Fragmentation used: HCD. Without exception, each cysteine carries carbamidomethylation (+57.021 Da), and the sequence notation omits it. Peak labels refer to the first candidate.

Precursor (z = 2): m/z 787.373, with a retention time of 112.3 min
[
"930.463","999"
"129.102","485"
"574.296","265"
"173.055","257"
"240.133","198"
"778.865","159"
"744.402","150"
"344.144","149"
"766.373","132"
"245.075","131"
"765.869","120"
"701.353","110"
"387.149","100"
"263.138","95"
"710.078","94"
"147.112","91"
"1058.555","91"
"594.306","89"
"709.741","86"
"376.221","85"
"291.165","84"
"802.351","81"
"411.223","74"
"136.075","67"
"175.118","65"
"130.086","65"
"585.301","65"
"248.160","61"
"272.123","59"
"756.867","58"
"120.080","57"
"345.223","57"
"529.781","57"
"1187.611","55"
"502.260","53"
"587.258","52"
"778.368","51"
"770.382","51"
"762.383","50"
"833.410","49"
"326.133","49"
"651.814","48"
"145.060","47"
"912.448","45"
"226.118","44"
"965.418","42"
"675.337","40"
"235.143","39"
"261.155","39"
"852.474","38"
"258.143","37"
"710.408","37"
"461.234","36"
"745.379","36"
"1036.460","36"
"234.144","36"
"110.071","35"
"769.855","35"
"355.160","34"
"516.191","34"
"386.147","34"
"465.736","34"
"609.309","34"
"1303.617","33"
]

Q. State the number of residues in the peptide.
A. The peptide is 14 residues long.

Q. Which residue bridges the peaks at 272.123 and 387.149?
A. Observed difference: 115.026. Matching residue: aspartate (D). Residue mass: 115.027.

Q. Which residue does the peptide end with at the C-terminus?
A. Lysine, written K.

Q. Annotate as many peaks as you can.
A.
y(9): 930.46
y(1)-H2O: 129.10
y(5): 574.30
b(1): 173.06
int EK-H2O: 240.13
precursor-NH3++: 778.87
int VDE: 344.14
int DE: 245.08
y(13)++: 701.35
b(3): 387.15
y(1): 147.11
y(10): 1058.56
y(11)++: 594.31
y(3): 291.17
y(1)-NH3: 130.09
y(11)-H2O++: 585.30
b(2): 272.12
y(10)++: 529.78
y(11): 1187.61
precursor-H2O++: 778.37
y(7): 762.38
y(8): 833.41
int VDE-H2O: 326.13
y(12)++: 651.81
a(1): 145.06
y(9)-H2O: 912.45
y(6): 675.34
int EK: 258.14
y(2): 234.14
b(4): 516.19
y(9)++: 465.74

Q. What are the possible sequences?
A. [Carbamyl]-EVDEKPASTPWGSK
Estimated confidence: 0.99
Lower-ranked matches: none found

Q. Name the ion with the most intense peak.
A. The peak at m/z 930.463 is the ion y(9), which here means the last 9 residues (PASTPWGSK), charge 1+.

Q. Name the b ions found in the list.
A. b1, b2, b3 and b4.